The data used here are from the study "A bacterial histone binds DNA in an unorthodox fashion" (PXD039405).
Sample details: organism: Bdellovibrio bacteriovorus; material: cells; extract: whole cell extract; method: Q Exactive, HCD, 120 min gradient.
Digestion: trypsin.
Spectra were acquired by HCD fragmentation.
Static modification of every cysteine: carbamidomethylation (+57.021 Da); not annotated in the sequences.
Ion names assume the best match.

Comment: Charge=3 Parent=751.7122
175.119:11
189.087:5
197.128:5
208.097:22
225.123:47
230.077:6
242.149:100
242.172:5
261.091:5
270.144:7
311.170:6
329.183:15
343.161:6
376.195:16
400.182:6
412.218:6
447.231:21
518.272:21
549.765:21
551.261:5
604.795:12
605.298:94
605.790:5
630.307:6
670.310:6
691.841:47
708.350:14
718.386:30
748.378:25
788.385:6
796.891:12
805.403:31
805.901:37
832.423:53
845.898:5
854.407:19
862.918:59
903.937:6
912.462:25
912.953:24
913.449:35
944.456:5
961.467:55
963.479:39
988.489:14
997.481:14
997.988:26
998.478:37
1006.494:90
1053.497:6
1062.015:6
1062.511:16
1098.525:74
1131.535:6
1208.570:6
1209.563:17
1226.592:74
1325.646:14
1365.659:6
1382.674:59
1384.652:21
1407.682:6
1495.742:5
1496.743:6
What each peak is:
mz,ion
175.119,y1 +R
376.195,y3 +NS
447.231,y4 +A
518.272,y5 +A
605.298,y6 +S
718.386,y7 +I
832.423,y8 +N
961.467,y9 +E
1098.525,y10 +H
549.765,y10++
1226.592,y11 +Q
1325.646,y12 +V
1382.674,y13 +G
691.841,y13++
1495.742,y14 +L
748.378,y14++
805.403,y15++ +N
862.918,y16++ +D
912.462,y17++ +V
1006.494,y19++ +ST
242.149,b2 +LQ
329.183,b3 +S
903.937,b17++
944.456,y9-NH3
1208.570,y11-H2O
1209.563,y11-NH3
604.795,y11-H2O++
1365.659,y13-NH3
796.891,y15-NH3++
854.407,y16-NH3++
997.481,y19-H2O++
997.988,y19-NH3++
1062.015,y20-NH3++
225.123,b2-NH3
311.170,b3-H2O
412.218,b4-H2O
189.087,internal ST
230.077,internal DN
343.161,internal DNL
400.182,internal DNLG
805.901,y15++ isotope
1062.511,y20-NH3++ isotope
1496.743,y14 isotope
Candidate: LQSTVDNLGVQHENISAANSR (prob. 99%)
Modifications: none
Theoretical neutral mass: 2252.1145 Da
Intensity explained: 81%
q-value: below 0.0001
Precursor neutral mass: 2252.115 Da